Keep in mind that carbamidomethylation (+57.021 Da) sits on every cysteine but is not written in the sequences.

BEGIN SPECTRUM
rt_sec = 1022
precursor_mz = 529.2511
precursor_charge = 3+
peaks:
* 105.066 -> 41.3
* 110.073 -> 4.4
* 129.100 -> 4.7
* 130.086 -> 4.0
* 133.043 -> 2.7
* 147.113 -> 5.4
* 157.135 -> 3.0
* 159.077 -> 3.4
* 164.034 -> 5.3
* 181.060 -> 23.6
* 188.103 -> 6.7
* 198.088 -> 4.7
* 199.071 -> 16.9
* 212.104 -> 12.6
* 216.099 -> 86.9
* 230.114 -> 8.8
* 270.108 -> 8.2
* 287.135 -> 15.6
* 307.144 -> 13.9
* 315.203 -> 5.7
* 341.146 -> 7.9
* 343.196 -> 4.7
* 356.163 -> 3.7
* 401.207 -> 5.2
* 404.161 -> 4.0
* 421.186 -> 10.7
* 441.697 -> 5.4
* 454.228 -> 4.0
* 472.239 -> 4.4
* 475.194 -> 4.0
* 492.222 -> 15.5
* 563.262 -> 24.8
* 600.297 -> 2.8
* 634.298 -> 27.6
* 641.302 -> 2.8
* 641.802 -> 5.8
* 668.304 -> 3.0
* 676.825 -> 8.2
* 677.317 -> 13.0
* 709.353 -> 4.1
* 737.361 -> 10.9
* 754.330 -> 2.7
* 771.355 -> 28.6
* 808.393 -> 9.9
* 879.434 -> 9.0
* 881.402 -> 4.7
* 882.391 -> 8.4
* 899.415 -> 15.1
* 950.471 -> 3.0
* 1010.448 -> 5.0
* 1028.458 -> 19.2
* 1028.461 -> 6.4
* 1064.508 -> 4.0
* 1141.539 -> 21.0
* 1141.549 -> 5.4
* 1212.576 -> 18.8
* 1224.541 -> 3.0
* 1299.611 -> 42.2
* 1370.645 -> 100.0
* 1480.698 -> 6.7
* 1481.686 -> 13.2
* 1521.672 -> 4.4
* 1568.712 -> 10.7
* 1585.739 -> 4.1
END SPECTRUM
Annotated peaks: 147.113 [y1], 307.144 [y2], 421.186 [y3], 492.222 [y4], 563.262 [y5], 634.298 [y6], 771.355 [y7], 899.415 [y8], 1028.458 [y9], 1141.539 [y10], 1212.576 [y11], 1299.611 [y12], 1370.645 [y13], 216.099 [b2], 287.135 [b3], 130.086 [y1-NH3], 404.161 [y3-NH3], 475.194 [y4-NH3], 754.330 [y7-NH3], 882.391 [y8-NH3], 441.697 [y8-NH3^2], 1010.448 [y9-H2O], 641.302 [y12-H2O^2], 641.802 [y12-NH3^2], 676.825 [y13-H2O^2], 677.317 [y13-NH3^2], 1480.698 [y14-H2O], 1481.686 [y14-NH3], 198.088 [b2-H2O], 199.071 [b2-NH3], 270.108 [b3-NH3], 188.103 [a2], 1585.739 [precursor], 159.077 [internal AS], 212.104 [internal ASA-H2O], 230.114 [internal ASA], 343.196 [internal ASAL], 110.073 [immonium H], 133.043 [immonium C(cam)]
Sequences that fit:
1) SQASALEQHAAANCK 99%
Mods: only the fixed ones
Calculated monoisotopic mass: 1584.7315 Da
Share of listed intensity explained: 76%
Bond coverage: 13 of 14
Residues the ladder does not order: S1-Q2

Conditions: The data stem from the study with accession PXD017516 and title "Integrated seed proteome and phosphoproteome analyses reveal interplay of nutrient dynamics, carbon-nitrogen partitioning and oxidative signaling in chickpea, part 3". Organism(s): Cicer arietinum. Recorded for this sample: material: seed; extract: TiO2 phosphopeptide enrichment. Enzyme: trypsin. Data acquired on TripleTOF 6600.